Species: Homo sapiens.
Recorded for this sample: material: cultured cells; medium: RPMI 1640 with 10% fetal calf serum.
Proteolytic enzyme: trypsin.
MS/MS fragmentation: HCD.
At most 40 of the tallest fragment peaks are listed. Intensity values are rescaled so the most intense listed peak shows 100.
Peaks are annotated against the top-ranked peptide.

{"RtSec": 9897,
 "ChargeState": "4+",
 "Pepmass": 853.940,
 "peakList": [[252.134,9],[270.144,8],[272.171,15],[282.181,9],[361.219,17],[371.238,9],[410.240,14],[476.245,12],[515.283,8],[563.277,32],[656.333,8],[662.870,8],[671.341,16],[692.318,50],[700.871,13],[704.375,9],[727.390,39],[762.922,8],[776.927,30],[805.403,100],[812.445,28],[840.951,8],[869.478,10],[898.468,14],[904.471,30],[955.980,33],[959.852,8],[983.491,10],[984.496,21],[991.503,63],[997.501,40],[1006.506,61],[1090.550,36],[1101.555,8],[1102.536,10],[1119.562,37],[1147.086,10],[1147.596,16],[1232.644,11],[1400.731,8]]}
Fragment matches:
361.219 → y3 +SVR
476.245 → y4 +D
563.277 → y5 +S
692.318 → y6 +E
805.403 → y7 +L
904.471 → y8 +V
991.503 → y9 +S
1119.562 → y10 +Q
1232.644 → y11 +L
1400.731 → y13 +PA
700.871 → y13 2+
662.870 → b12 2+
727.390 → b13 2+ +E
776.927 → b14 2+ +V
812.445 → b15 2+ +A
840.951 → b16 2+ +G
898.468 → b17 2+ +D
955.980 → b18 2+ +D
1006.506 → b19 2+ +T
671.341 → b19 3+
1090.550 → b21 2+ +PA
1147.086 → b22 2+ +L
1101.555 → y10-H2O
1102.536 → y10-NH3
997.501 → b19-H2O 2+
252.134 → int. TPA-H2O
270.144 → int. TPA
282.181 → int. PAL
410.240 → int. PALQ
1147.596 → b22 2+ M+1
Candidates:
- VPAHISLLHVEQEVAGDDTPALQSVLESDSVR with an M+1 precursor - 90%
Mods: none
Chemical formula: C147H239N41O52
Bonds covered: 17 of 31